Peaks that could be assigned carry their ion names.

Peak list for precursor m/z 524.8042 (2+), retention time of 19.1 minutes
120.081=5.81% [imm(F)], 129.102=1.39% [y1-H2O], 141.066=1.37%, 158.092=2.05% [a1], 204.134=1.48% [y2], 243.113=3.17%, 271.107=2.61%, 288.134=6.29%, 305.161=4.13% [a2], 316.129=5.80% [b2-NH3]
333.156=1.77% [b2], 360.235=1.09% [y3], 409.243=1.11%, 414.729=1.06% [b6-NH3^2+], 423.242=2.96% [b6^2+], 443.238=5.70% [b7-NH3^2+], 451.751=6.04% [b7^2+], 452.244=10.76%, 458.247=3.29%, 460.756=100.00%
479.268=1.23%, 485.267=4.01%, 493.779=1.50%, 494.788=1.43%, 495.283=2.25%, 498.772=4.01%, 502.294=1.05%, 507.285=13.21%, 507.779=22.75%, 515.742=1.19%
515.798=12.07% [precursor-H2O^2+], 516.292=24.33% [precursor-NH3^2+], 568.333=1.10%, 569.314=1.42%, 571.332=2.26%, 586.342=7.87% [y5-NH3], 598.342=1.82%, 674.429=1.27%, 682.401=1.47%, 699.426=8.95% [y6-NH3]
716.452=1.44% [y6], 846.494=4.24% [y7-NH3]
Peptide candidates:
1. [+57.0215]-QFLSRRGK (tentative)
Measured neutral mass: 1047.594 Da

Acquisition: Digestion was done with trypsin. Measured on Orbitrap Exploris 480 (HCD).